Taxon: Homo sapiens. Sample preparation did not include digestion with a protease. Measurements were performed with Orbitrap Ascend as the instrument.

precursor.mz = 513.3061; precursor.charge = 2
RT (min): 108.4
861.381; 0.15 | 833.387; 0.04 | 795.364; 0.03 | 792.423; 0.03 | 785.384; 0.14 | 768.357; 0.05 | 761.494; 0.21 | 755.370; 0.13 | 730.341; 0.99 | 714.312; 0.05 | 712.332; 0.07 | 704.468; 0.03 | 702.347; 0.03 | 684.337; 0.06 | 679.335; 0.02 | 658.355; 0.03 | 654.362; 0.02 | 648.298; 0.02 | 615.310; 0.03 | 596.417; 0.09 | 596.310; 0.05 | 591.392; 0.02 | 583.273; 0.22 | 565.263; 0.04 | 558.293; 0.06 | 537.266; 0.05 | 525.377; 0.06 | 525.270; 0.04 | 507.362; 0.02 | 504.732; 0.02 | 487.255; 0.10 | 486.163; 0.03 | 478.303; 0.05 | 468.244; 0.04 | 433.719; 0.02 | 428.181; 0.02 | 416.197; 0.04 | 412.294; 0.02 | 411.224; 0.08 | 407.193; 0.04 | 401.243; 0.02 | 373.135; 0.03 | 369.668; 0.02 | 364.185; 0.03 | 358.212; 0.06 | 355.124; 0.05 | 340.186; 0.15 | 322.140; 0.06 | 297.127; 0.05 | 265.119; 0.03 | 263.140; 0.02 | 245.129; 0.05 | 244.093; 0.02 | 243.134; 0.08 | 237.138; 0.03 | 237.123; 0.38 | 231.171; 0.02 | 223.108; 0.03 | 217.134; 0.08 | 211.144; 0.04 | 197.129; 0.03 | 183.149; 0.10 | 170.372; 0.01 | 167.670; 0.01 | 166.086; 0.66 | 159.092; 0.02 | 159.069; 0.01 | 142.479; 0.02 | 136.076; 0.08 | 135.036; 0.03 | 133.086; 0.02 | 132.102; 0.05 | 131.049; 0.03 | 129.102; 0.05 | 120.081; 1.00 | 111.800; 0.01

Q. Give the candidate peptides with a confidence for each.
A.
- TYGLIKLAF, 99%

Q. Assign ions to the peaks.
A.
120.08: imm F
136.08: imm Y
166.09: y1
237.12: y2
265.12: b2
322.14: b3
412.29: internal-GLIK
478.30: y4
591.39: y5
704.47: y6
761.49: y7
Probably mixed in: FPIEAGDMF, 2+, precursor 513.73. Ions: b2 245.13, y2 297.13, b3 358.21, b4 487.26, b5 558.29, b6 615.31, b7 730.34, b8 861.38